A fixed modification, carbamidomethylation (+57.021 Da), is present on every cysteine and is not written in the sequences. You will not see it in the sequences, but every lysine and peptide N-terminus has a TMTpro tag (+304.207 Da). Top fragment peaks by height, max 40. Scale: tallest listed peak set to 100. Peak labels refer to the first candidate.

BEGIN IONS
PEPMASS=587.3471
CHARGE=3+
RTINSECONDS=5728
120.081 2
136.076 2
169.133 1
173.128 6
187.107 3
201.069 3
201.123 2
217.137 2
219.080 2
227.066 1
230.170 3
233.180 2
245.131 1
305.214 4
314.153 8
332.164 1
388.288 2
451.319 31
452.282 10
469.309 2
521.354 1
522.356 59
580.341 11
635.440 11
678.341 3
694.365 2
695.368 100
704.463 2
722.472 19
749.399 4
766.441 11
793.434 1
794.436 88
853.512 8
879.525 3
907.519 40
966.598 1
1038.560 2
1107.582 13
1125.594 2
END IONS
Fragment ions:
120.081 immonium F
173.128 SL-CO internal
201.069 MS-H2O internal
201.123 SL internal
217.137 LM-CO internal
219.080 MS internal
245.131 LM internal
305.214 intact tag
314.153 LMS-H2O internal
332.164 LMS internal
451.319 y1
452.282 b1
522.356 y2
580.341 b2
635.440 y3
678.341 b3-NH3
695.368 b3
704.463 y4-H2O
722.472 y4
766.441 a4
794.436 b4
853.512 y5
879.525 a5
907.519 b5
966.598 y6
1038.560 b6
1107.582 b7-H2O
1125.594 b7
Likeliest peptide: FQDVLMSLAK
Match probability: 99%
Lower-ranked matches: none found
Molecular formula: C68[13C]14H136N14[15N]4O21S
Error: -0.3 ppm
Explained intensity: 95%
Bond coverage: 9 of 9
Protein: Talin 2 (Tln2, D3ZA84)
Location: 669-678
Precursor neutral mass: 1759.019 Da
Residues whose order the peaks leave open: none

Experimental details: The sample under study is from Rattus norvegicus. Sample details: material: hippocampus; time: aged (70 weeks old at start); tmt mix: ethanol gavage and water gavage rats; fraction: 21. Proteins were digested with trypsin. Mass spectrometer: Q Exactive HF.